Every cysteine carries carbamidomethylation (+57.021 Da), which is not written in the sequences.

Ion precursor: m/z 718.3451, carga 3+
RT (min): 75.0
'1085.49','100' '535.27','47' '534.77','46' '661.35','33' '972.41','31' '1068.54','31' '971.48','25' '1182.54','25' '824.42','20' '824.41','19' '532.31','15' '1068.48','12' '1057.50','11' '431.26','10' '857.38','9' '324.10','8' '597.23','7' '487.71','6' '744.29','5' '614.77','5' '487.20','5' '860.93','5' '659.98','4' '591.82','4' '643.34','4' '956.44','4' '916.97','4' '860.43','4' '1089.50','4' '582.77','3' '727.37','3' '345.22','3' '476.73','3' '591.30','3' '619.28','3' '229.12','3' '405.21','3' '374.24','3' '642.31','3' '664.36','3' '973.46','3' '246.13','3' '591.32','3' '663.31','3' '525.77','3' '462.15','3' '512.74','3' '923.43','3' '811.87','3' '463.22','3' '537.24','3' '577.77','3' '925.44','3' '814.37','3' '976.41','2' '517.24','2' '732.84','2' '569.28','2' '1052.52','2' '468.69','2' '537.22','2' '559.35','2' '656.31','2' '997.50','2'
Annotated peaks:
1085.49: b9
535.27: y9++ 13C
534.77: y9++
661.35: y6
972.41: b8
1068.54: y9
971.48: y8
1182.54: b10
824.42: y7
532.31: y5
1068.48: b9-NH3
1057.50: a9
431.26: y4
857.38: b7
597.23: b5
744.29: b6
643.34: y6-H2O
582.77: b10-H2O++
229.12: int(LD)
374.24: y3
591.32: y10++
525.77: y9-H2O++
537.24: int(PFYE)
656.31: b11-H2O++
What it could be:
- DENTHFLDLPFYETGQVK (confidence 99%)
Modified residues: none; Formula: C98H141N23O32; Precursor mass error: +1.0 ppm; Matched intensity: 75%; Cleavages seen: 11 of 17; Protein match: Glucosamine-6-phosphate deaminase (nagB, A0A1M5IBR7); Taxon: Flavobacterium johnsoniae; Residues whose order the peaks leave open: D1-H5, Q16-K18

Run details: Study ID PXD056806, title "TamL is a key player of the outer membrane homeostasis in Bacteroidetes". Organism of origin: Flavobacterium johnsoniae. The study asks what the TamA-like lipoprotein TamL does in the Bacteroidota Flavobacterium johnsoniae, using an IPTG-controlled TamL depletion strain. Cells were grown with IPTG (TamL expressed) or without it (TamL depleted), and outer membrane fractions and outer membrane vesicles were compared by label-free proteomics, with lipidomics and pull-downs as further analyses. Conditions of this sample: medium: CYE medium. Enzyme: trypsin. Acquisition was done on timsTOF Pro.